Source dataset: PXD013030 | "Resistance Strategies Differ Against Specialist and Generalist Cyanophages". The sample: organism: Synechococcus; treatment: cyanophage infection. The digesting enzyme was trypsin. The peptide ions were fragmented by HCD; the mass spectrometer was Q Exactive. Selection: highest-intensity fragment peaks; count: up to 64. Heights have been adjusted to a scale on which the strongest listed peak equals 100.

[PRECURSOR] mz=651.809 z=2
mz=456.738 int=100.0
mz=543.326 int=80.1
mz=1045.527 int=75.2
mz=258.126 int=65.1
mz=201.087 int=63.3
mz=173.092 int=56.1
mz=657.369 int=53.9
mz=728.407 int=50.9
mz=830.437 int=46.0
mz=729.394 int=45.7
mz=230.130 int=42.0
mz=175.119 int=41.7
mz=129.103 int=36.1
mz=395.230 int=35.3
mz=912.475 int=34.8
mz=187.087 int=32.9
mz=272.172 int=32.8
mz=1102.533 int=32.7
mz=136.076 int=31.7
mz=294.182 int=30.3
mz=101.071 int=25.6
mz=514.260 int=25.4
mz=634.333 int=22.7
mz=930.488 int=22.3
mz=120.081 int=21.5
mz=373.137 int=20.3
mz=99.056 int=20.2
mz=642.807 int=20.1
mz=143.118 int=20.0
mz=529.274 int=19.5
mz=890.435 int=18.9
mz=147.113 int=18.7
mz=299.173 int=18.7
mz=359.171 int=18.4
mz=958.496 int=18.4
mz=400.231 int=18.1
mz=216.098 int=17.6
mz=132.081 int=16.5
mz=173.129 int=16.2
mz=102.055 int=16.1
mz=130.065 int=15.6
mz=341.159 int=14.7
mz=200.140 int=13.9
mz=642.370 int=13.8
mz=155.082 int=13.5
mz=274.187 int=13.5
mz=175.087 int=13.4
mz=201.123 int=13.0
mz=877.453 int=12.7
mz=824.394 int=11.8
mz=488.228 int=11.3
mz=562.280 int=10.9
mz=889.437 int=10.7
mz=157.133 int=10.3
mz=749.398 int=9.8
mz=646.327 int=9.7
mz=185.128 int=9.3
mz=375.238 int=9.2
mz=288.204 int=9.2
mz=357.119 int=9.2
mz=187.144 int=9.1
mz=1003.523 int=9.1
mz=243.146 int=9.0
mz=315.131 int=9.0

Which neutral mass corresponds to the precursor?
Take the m/z, subtract 1.00728, multiply what remains by 2, and you get 1301.603 Da.

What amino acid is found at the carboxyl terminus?
Arginine, R.

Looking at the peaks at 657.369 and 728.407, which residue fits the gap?
A difference of 71.038 is observed; it matches alanine (A), residue mass 71.037.

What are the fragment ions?
immonium E = 102.055 | a2 = 173.092 | int(SI-CO) = 173.129 | y1 = 175.119 | b2 = 201.087 | int(SI) = 201.123 | y2 = 288.204 | b4 = 373.137 | y3 = 375.238 | y8-H2O^2 = 456.738 | y5 = 543.326 | parent-H2O^2 = 642.807 | y6 = 657.369 | y7 = 728.407 | y8-H2O = 912.475 | y8 = 930.488 | y10 = 1102.533

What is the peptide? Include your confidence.
AEGDW(ox)ANPASIR [probable]

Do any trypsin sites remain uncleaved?
It has none.